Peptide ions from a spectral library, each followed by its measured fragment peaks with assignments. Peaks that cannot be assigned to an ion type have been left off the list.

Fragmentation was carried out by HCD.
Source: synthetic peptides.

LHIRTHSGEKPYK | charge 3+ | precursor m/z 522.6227
-----
147.1122 / 1 "y1"
223.1532 / 1 "a2"
251.1507 / 9 "b2"
364.2333 / 1 "b3"
379.7247 / 5 "b6(2+)"
404.7140 / 2 "y7(2+)"
423.2417 / 2 "b7(2+)"
484.9286 / 14 "y12(3+)"
516.6210 / 100 "precursor-H2O(3+)"
580.3226 / 2 "b10(2+)"
601.8152 / 2 "y10(2+)"
649.3509 / 2 "y11-H2O(2+)"
658.3608 / 26 "y11(2+)"
710.3784 / 5 "b12(2+)"
721.3941 / 2 "y6"
726.8946 / 2 "y12(2+)"
758.4446 / 2 "b6"
808.4249 / 4 "y7"
-----
Confidence: 0.99